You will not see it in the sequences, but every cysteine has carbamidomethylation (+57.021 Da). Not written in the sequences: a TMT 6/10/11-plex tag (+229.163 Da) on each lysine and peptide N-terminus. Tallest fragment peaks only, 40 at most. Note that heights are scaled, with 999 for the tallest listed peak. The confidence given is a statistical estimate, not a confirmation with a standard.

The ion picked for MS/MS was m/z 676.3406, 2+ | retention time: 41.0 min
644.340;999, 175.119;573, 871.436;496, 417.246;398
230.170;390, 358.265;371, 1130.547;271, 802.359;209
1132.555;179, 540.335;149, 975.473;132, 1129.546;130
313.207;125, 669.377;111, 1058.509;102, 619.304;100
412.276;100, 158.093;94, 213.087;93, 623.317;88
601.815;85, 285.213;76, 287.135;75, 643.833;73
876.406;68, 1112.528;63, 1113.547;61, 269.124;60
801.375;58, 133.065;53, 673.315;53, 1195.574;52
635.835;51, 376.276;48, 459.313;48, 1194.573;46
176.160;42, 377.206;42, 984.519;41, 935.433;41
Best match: M[+15.9949]VQESDLER (prob. 99%)
Molecular formula: C52[13C]4H95N14[15N]O21S
Calculated monoisotopic mass: 1350.6652 Da
Explained intensity: 61%
Bond coverage: 5 of 8
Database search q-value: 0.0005
Source protein: Alpha-1,3/1,6-mannosyltransferase ALG2 (Alg2, Q9DBE8)
Neutral mass: 1350.667 Da
Order taken from the database: Q3-E4, S5-D6, L7-E8
Fragment annotation: 158.093 -> y1-17; 175.119 -> y1; 230.170 -> intact tag; 287.135 -> y2-17; 377.206 -> b1; 412.276 -> b2-64; 417.246 -> y3; 540.335 -> b3-64; 619.304 -> y5; 644.340 -> precursor-64^2+; 669.377 -> b4-64; 871.436 -> b6-64; 876.406 -> y7; 935.433 -> b6; 975.473 -> y8; 984.519 -> b7-64

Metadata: Species sampled: Mus musculus. The peptides result from digestion with trypsin. Spectrometer: Orbitrap Fusion Lumos.